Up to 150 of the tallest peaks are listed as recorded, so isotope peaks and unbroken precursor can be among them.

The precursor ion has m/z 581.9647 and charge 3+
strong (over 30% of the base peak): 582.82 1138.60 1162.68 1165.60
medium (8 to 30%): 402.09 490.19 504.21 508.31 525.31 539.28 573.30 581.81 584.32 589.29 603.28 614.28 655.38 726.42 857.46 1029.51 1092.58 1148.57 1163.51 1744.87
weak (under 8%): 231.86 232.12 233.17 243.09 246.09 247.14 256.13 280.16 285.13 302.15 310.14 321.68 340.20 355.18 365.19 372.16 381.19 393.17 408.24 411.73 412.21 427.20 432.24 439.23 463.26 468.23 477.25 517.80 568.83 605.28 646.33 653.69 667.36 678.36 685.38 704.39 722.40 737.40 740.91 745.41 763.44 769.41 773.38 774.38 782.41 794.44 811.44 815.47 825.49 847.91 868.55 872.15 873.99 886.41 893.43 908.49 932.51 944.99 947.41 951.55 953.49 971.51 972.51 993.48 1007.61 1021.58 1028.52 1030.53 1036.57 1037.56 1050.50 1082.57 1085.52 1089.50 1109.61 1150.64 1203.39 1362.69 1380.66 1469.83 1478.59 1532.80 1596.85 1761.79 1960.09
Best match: VNEM(+15.99)IIGGGMAFTFLK
Chance of being right: 99%
Competing matches: none found
Formula: C79H126N18O22S2 | Calculated mass: 1742.8736 Da | Precursor mass error: -0.7 ppm | Cleavages seen: 8 of 15 | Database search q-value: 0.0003 | Source protein: Phosphoglycerate kinase 1 (Pgk1, P09411) | Taxon: Mus musculus
Peak identities: y(9)-H2O++ at 477.25; b(4) at 490.19; y(4) at 508.31; b(5)-CH4SO at 539.28; b(5) at 603.28; y(5) at 655.38; y(6) at 726.42; b(7) at 773.38; y(7) at 857.46; y(9)-H2O at 953.49; y(9) at 971.51; y(10) at 1028.52; b(11) at 1089.50

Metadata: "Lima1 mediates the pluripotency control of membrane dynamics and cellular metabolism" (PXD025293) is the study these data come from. Species of origin: Mus musculus. Sample details: treatment: proximity-dependent biotinylation of Lima1 interactors; extract: anti-biotin antibody enrichment of biotinylated peptides. The peptides come from proteins digested with trypsin. Instrument | timsTOF Pro. Fragment m/z values are singly charged equivalents where a charge could be assigned, and as recorded otherwise.